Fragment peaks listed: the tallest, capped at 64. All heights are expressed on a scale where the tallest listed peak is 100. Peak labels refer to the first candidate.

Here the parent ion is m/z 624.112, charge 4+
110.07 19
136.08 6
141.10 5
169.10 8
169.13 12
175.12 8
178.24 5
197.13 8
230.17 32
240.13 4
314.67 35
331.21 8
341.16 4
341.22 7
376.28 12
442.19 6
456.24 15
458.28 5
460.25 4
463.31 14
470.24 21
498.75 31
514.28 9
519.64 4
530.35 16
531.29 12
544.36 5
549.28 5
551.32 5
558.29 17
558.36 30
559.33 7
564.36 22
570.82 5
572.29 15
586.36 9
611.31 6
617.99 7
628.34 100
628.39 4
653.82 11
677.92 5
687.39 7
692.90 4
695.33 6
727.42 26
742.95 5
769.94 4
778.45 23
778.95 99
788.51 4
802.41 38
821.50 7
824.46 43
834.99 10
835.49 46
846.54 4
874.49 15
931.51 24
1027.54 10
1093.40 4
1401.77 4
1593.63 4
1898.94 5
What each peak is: 175.12 = y1, 331.21 = y3, 460.25 = y4, 531.29 = y5, 628.34 = y6, 314.67 = y6(2+), 824.46 = y8, 530.35 = b3, 558.36 = b6(2+), 677.92 = b9(2+), 778.95 = b11(2+), 519.64 = b11(3+), 835.49 = b12(2+), 611.31 = y6-NH3, 769.94 = b11-H2O(2+), 141.10 = int PA-CO, 169.10 = int PA, 169.13 = int PV-CO, 197.13 = int PV, 240.13 = int PAA, 442.19 = int PAASD, 586.36 = int K[TMT6plex]PM, 230.17 = tag ion
Ranking:
* TAK[TMT6plex]PMK[TMT6plex]PAASDLPVPAEGVR (prob. 0.99)
Chemical formula: C105[13C]8H191N27[15N]2O31S
Monoisotopic mass: 2492.4191 Da
Intensity explained: 53%
Bonds covered: 10 of 19
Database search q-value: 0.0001
Observed mass: 2492.419 Da
Residues whose order the peaks leave open: T1-K3, P4-K6, P7-A9, S10-D11, P13-V14, G18-V19

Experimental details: The sample was taken from Felis catus. Recorded for this sample: material: kidney medulla. Cleavage enzyme: trypsin. The instrument was Orbitrap Fusion Lumos.